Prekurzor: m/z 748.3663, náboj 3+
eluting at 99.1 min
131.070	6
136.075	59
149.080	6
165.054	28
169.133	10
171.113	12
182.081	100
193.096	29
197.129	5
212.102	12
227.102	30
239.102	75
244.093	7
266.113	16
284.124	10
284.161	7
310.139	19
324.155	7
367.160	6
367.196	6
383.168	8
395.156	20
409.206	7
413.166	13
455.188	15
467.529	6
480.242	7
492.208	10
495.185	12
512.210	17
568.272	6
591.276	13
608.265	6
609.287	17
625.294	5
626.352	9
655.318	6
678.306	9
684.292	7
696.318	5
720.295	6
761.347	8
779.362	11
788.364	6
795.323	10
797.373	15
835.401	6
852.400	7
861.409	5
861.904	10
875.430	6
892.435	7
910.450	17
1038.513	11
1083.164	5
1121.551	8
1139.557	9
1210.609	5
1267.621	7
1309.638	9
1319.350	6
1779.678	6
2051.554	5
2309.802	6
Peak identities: y1 at 182.081, y2 at 239.102, y3 at 310.139, y4 at 409.206, b3 at 284.124, b4 at 413.166, b6 at 609.287, b7 at 696.318, b8 at 797.373, b9 at 910.450, b10 at 1038.513, b11 at 1139.557, b13 at 1267.621, y8-H2O at 861.409, b3-H2O at 266.113, b4-H2O at 395.156, b5-H2O at 492.208, b6-H2O at 591.276, b7-H2O at 678.306, b8-H2O at 779.362, b9-H2O at 892.435, b11-H2O at 1121.551, int. PV-CO at 169.133, int. VA at 171.113, int. PV at 197.129, int. PN at 212.102, int. PE at 227.102, int. NE at 244.093, int. PVS at 284.161, int. PEP at 324.155, int. GPNN at 383.168, int. PNNE at 455.188, int. PNNEI at 568.272, int. PVSTLQ at 626.352, imm Y at 136.075
Matches: {"EGPEPVSTLQTAGPNNEIVAGY": 0.99}
PTMs: none
Monoisotopic mass: 2242.0754 Da
From protein: dynamin GTPase (AXG93_1838s1110, A0A176WGT2)
Termini: one end was not made by the enzyme
Order taken from the database: E1-P3, P5-V6, A12-G13, P14-I18

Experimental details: organism=Marchantia polymorpha. The peptides come from proteins digested with trypsin. MS/MS on Orbitrap Exploris 480, fragmentation by HCD.